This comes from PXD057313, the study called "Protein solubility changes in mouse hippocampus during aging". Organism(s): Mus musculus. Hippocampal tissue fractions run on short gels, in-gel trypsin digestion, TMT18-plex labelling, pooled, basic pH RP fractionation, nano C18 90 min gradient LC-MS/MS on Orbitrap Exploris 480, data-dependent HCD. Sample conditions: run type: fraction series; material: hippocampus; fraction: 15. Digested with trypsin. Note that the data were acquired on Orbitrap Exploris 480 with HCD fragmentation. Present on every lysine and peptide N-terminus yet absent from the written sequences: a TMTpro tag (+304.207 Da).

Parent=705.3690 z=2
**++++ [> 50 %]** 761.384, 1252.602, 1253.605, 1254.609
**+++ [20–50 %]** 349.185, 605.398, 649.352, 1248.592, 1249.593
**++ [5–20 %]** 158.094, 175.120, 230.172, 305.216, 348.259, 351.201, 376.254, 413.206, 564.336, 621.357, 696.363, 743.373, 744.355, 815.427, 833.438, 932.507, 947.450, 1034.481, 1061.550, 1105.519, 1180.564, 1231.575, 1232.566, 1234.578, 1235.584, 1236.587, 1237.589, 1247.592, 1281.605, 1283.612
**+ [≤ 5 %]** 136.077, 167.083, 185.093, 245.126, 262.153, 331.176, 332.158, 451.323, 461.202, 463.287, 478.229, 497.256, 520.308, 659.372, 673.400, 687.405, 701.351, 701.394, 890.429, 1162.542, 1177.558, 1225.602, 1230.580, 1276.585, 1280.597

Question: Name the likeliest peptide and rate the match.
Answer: ASGEPSVESSR, 0.99

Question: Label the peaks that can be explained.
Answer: y7 at 761.384, b4 at 649.352, y3 at 349.185, y1 at 175.120, b1 at 376.254, y10 at 1034.481, b6 at 833.438, cleaved tag at 305.216, b6-H2O at 815.427, y9 at 947.450, int EPSV at 413.206, y7-NH3 at 744.355, a4 at 621.357, y1-NH3 at 158.094, b8 at 1061.550, b7 at 932.507, prec-H2O++ at 696.363, y7-H2O at 743.373, a1 at 348.259, b3 at 520.308, y2-NH3 at 245.126, b2 at 463.287, y3-NH3 at 332.158, y4 at 478.229, y8 at 890.429, y4-NH3 at 461.202, y3-H2O at 331.176, y2 at 262.153

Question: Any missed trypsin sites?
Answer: No site was missed.

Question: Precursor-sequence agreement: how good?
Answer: Compared with the calculated m/z (705.3632), the error amounts to +8.2 ppm.

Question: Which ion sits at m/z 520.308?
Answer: m/z 520.308: b3, the first 3 residues (ASG), charge 1+.